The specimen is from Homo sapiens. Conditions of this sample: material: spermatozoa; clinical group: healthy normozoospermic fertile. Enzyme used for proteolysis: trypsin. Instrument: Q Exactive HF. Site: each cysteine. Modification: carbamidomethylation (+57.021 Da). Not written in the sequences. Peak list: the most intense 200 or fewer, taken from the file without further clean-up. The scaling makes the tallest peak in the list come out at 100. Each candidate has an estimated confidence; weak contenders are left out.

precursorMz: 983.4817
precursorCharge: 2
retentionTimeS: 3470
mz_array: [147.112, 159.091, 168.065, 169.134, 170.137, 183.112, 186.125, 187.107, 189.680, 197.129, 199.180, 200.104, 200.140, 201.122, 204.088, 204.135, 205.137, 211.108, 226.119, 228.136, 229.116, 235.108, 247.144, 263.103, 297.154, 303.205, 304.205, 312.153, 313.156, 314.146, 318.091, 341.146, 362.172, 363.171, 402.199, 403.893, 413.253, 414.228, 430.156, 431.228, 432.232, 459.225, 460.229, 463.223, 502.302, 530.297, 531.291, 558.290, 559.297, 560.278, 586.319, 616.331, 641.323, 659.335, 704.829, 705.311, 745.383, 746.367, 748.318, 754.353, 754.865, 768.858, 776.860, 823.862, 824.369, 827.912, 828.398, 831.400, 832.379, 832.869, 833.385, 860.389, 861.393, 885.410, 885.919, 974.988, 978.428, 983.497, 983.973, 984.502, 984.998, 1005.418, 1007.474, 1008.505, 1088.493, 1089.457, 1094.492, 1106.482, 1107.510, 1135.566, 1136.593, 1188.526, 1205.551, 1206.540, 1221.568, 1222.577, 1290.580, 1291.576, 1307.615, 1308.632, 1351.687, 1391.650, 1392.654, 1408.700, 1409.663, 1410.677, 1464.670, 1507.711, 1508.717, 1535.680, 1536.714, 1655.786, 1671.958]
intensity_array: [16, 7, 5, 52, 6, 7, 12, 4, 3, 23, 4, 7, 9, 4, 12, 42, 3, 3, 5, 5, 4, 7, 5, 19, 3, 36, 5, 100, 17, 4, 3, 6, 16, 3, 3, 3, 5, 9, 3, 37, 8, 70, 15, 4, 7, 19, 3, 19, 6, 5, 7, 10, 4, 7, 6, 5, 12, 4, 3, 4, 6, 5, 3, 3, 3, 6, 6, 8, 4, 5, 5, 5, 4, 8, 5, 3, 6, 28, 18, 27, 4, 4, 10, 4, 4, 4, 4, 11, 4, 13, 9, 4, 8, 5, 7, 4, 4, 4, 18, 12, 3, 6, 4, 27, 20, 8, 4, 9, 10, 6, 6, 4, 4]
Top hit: PVDFVTGDKFDENAQVGK
Estimated confidence: very strong
Could also be: -
Mods: none
Theoretical neutral mass: 1964.9480 Da
Precursor mass error: +0.4 ppm
Peak labels:
mz,ion
147.112,y1+
204.135,y2+
303.205,y3+
502.302,y5+
616.331,y6+
745.383,y7+
860.389,y8+
1007.474,y9+
1135.566,y10+
1307.615,y12+
704.829,y13++
1507.711,y14+
827.912,y15++
885.410,y16++
197.129,b2+
312.153,b3+
459.225,b4+
558.290,b5+
659.335,b6+
831.400,b8+
1221.568,b11+
1464.670,b13+
1535.680,b14+
832.379,b15++
186.125,y2-H2O+
187.107,y2-NH3+
414.228,y4-NH3+
1290.580,y12-NH3+
1391.650,y13-NH3+
641.323,b6-H2O+
823.862,b15-NH3++
169.134,a2+
431.228,a4+
530.297,a5+
183.112,internal VT-H2O
200.104,internal AQ
201.122,internal VT
235.108,internal DF-CO
247.144,internal FV
263.103,internal DF
314.146,internal NAQ
362.172,internal VDF
402.199,internal TGDK
430.156,internal DENA
170.137,a2+ isotope
205.137,y2+ isotope
304.205,y3+ isotope
313.156,b3+ isotope
432.232,a4+ isotope
460.229,b4+ isotope
559.297,b5+ isotope
824.369,b15-NH3++ isotope
861.393,y8+ isotope
885.919,y16++ isotope
1222.577,b11+ isotope
1291.576,y12-NH3+ isotope
1392.654,y13-NH3+ isotope
1508.717,y14+ isotope